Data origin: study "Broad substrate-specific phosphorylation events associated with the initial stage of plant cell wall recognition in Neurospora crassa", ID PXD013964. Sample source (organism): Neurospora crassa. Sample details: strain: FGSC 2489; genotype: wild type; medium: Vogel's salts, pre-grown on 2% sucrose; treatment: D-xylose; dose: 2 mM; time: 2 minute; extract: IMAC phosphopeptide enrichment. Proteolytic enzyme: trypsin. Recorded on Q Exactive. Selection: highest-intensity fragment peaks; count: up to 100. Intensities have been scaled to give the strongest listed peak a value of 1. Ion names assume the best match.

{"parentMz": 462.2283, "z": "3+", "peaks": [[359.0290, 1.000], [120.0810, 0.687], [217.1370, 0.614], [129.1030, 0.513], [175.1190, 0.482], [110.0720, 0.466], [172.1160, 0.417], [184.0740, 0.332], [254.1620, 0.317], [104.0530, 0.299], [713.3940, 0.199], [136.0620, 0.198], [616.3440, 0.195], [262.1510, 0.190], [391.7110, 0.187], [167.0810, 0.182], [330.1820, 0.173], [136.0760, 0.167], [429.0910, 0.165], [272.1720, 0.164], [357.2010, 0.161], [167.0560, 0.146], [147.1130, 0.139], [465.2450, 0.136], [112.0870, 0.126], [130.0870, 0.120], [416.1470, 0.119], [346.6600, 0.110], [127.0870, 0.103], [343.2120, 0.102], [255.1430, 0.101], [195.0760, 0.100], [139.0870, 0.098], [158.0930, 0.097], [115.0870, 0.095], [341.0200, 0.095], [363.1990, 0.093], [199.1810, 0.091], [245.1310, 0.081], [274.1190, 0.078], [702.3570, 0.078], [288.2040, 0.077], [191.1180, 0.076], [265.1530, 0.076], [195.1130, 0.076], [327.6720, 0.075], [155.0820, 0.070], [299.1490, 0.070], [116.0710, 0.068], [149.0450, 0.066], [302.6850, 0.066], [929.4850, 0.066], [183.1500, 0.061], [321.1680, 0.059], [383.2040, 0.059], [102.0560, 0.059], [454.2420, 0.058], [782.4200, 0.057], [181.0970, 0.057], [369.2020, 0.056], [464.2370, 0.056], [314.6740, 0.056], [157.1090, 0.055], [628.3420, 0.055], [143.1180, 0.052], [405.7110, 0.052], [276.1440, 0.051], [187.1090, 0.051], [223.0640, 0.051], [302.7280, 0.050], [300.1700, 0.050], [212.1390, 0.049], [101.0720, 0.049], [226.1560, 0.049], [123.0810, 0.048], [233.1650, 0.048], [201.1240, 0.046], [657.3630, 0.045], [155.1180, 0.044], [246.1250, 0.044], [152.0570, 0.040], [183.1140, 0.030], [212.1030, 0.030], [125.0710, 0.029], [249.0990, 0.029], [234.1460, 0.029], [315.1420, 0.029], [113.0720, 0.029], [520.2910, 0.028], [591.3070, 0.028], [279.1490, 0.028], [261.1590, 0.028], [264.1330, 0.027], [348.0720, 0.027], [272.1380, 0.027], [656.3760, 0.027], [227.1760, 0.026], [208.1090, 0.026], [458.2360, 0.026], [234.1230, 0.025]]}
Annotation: 175.1190 y1; 262.1510 y2; 616.3440 y5; 713.3940 y6; 357.2010 y6^2; 245.1310 b2; 157.1090 y1-18; 158.0930 y1-17; 782.4200 y7-98; 391.7110 y7-98^2; 929.4850 y8-98; 465.2450 y8-98^2; 217.1370 a2; 102.0560 immonium E; 104.0530 immonium M; 112.0870 immonium R-17; 120.0810 immonium F
Top candidate: MILFS(+79.97)PPKESR (prob. 99%)
Monoisotopic mass: 1383.6622 Da
Precursor error: +0.6 ppm
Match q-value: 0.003
Source protein: Shugoshin (sgo-1, Q872U8)
Protein positions: 249-259
Specificity: one end was not made by the enzyme
Order not fixed by the main ion series: M1-I2, L3-S5, P7-E9